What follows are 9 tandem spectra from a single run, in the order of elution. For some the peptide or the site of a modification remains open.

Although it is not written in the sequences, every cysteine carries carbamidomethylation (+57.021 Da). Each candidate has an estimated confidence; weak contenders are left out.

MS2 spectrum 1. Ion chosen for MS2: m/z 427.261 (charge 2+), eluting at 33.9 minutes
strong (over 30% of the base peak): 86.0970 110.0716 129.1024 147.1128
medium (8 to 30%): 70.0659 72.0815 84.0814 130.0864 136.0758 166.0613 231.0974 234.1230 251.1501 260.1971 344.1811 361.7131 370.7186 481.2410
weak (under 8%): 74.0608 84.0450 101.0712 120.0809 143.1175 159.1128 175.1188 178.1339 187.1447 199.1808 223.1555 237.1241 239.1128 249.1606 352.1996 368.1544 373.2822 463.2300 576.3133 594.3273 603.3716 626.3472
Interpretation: LHTEILK (prob. 0.65) / HIETILK (prob. 0.30)
Assigned peaks, taking the likeliest candidate:
74.06 imm T
84.05 imm E-H2O
84.08 imm K-NH3
86.10 imm L/I
110.07 imm H
129.10 y1-H2O
130.09 y1-NH3
147.11 y1
223.16 a2
231.10 int TE
239.11 int HT
251.15 b2
260.20 y2
344.18 int TEI
352.20 b3
361.71 y6-H2O^2+
368.15 int HTE
370.72 y6^2+
373.28 y3
463.23 b4-H2O
481.24 b4
576.31 b5-H2O
594.33 b5
603.37 y5

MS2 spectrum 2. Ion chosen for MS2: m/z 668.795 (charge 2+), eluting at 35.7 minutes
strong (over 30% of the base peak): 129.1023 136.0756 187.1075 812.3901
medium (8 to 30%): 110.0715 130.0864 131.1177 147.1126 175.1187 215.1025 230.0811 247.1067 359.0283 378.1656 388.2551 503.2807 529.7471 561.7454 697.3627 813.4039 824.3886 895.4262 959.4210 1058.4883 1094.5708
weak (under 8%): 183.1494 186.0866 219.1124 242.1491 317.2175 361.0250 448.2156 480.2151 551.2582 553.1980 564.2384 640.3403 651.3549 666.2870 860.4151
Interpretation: DVYM[Oxidation]N[Deamidated]GHDAGLK (prob. 0.99)
PTMs: oxidation on M4 and deamidation on N5 | Elemental formula: C56H85N15O21S | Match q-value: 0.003
Assigned peaks:
110.07 imm H
129.10 y1-H2O
130.09 y1-NH3
136.08 imm Y
147.11 y1
187.11 a2
215.10 b2
242.15 int AGL
317.22 y3
378.17 b3
388.26 y4
448.22 y9-CH4SO^2+
480.22 y9^2+
503.28 y5
529.75 y10-CH4SO^2+
561.75 y10^2+
640.34 y6
697.36 y7
812.39 y8
895.43 y9-CH4SO
959.42 y9
1058.49 y10-CH4SO

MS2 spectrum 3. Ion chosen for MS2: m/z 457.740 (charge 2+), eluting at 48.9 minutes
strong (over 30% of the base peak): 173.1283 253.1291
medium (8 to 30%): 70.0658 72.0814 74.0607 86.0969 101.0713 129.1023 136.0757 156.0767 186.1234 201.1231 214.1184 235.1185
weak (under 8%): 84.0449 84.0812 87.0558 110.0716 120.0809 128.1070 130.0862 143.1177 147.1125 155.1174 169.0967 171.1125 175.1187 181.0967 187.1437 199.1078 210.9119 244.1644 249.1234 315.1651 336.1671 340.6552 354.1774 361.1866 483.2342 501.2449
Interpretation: TVNVFTPH (prob. 0.99)
PTMs: none | Elemental formula: C42H63N11O12 | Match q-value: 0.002
Assigned peaks:
70.07 imm P
72.08 imm V
74.06 a1
87.06 imm N
110.07 imm H
120.08 imm F
156.08 y1
171.11 int TP-CO
173.13 a2
181.10 int TP-H2O
186.12 int VN-CO
199.11 int TP
201.12 b2
214.12 int VN
235.12 y2-H2O
249.12 int FT
253.13 y2
315.17 b3
336.17 y3-H2O
354.18 y3
361.19 int NVF
483.23 y4-H2O
501.24 y4

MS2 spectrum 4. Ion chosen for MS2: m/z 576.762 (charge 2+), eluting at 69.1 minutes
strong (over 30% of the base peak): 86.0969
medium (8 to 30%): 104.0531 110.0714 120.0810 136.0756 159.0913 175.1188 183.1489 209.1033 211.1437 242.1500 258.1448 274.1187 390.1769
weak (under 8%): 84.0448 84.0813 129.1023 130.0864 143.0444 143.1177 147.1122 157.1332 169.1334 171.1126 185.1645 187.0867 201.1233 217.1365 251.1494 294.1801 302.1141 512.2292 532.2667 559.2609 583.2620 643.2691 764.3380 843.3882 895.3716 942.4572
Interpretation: SGIMCTIHAY (prob. 0.40)
Assigned peaks:
86.10 imm L/I
104.05 imm M
110.07 imm H
136.08 imm Y
143.12 int GI-CO
171.11 int GI
209.10 int HA
251.15 int IH
258.14 b3
390.18 y3
512.23 int CTIH
764.34 y6
895.37 y7

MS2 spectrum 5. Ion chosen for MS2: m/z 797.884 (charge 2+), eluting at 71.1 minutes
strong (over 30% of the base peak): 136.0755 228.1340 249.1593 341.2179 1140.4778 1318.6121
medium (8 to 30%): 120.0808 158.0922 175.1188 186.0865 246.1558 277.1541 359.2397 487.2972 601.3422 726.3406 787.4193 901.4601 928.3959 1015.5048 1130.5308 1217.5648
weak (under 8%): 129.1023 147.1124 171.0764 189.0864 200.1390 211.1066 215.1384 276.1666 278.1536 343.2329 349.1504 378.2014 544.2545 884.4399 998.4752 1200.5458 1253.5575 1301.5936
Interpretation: LNIIPDSDGTYETR isolated at M+1 (prob. 0.90)
PTMs: none | Elemental formula: C68H108N18O26 | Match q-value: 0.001
Assigned peaks:
136.08 imm Y
158.09 y1-NH3
175.12 y1
200.14 a2
211.11 b2-NH3
228.13 b2
276.17 y2
341.22 b3
726.34 y6
928.40 y8
1140.48 y10
1253.56 y11
1301.59 b12-NH3
1318.61 b12

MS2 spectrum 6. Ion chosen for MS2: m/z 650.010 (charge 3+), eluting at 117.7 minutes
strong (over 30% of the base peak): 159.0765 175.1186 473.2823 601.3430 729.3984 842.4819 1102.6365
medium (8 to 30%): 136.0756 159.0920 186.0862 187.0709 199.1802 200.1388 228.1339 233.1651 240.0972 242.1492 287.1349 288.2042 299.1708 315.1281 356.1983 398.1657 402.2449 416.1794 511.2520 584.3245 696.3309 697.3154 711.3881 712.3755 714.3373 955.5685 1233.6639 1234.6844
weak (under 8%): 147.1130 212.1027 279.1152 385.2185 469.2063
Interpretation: DAQTANIMFLIQQANLR isolated at M+1 (prob. 0.99)
PTMs: none | Elemental formula: C84H139N25O26S | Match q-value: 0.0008
Assigned peaks:
159.08 a2
175.12 y1
186.09 int AN
187.07 b2
200.14 int NI-CO
228.13 int NI
242.15 int IQ
279.12 int MF
287.13 a3
288.20 y2
299.17 int ANI
315.13 b3
385.22 y3-NH3
398.17 b4-H2O
402.24 y3
416.18 b4
469.21 b5-H2O
473.28 y4
601.34 y5
696.33 b7-H2O
697.32 b7-NH3
712.38 y6-NH3
714.34 b7
729.40 y6
842.48 y7
955.57 y8
1102.64 y9
1233.66 y10

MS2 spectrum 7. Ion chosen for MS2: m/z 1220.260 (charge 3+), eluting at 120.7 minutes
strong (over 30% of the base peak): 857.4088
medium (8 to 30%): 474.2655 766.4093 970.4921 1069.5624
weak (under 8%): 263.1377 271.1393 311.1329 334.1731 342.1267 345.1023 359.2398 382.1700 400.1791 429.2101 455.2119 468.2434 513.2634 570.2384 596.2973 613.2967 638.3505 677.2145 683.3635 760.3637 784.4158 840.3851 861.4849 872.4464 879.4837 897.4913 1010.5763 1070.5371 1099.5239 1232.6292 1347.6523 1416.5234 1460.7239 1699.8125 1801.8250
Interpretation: EAQALGITLIGIADTNCDPDELDYVIPGNDDAIR isolated at M+1 (prob. 0.90)
PTMs: only the fixed ones | Elemental formula: C156H249N41O58S | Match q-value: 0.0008
Assigned peaks:
263.14 int YV
271.14 int AQA
311.13 b3-H2O
342.13 int PDE
345.10 int NDD
359.24 y3
382.17 b4-H2O
400.18 b4
429.21 y8^2+
455.21 int PDEL
474.27 y4
513.26 b5
570.24 int PDELD
683.36 b7
760.36 y7
766.41 b8-H2O
784.42 b8
840.39 y8-NH3
857.41 y8
879.48 b9-H2O
897.49 b9
970.49 y9
1010.58 b10
1069.56 y10
1232.63 y11
1347.65 y12
1460.72 y13
1801.83 y16

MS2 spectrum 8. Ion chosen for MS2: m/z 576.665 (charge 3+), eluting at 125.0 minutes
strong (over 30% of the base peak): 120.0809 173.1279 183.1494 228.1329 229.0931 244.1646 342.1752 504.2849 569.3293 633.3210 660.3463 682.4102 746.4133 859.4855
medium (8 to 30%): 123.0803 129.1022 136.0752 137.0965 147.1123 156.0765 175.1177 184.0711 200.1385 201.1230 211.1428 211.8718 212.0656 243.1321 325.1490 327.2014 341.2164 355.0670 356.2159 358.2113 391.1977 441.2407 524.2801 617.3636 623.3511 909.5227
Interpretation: NNLVSLINLLELM[Oxidation]PK isolated at M+1 (prob. 0.75) / NNIVSLINLLELM[Oxidation]PK isolated at M+1 (prob. 0.25)
Assigned peaks, taking the likeliest candidate:
129.10 y1-H2O
147.11 y1
173.13 int SL-CO
200.14 int NL-CO
201.12 int SL
212.07 b2-NH3
228.13 int NL
229.09 b2
243.13 int LE
244.16 y2
325.15 b3-NH3
327.20 y3-CH4SO
341.22 int LIN
342.18 b3
356.22 int LLE
391.20 y3
441.24 b4
504.28 y4
569.33 y5-CH4SO
623.35 b6-H2O
633.32 y5
682.41 y6-CH4SO
746.41 y6
859.49 y7

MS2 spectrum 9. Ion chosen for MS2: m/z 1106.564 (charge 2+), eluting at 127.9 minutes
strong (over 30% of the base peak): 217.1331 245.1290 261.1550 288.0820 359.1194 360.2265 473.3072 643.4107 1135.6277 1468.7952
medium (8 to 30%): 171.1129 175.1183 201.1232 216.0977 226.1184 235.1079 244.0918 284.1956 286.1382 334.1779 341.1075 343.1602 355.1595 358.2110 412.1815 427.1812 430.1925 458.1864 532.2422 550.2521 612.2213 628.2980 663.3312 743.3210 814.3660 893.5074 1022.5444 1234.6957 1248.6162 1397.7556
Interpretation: DGDAVDGIAYVIESYGLIVNK isolated at M+1 (prob. 0.99)
PTMs: none | Elemental formula: C99H155N23O34 | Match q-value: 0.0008
Assigned peaks:
171.11 int AV
235.11 int AY
244.09 int GDA
261.16 y2
284.20 int GLI
286.14 int DAV
288.08 b3
334.18 int AYV
341.11 b4-H2O
343.16 int GDAV
359.12 b4
360.23 y3
430.19 a5
458.19 b5
473.31 y4
612.22 b7-H2O
643.41 y6
743.32 b8
814.37 b9
893.51 y8
1022.54 y9
1135.63 y10
1234.70 y11
1397.76 y12
1468.80 y13

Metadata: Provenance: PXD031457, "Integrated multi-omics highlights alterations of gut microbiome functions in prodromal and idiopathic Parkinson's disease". Multi-omics study (metagenomics, metatranscriptomics, metabolomics and metaproteomics) of fecal microbiomes from people with Parkinson's disease, people with idiopathic REM sleep behaviour disorder (a prodrome of Parkinson's disease) and healthy controls. These runs are label-free metaproteomics of stool samples, aimed at functional differences of the gut microbiome between the groups. The sample: organism: human gut metagenome; material: feces. Protein cleavage by trypsin. Which instrument? Q Exactive HF.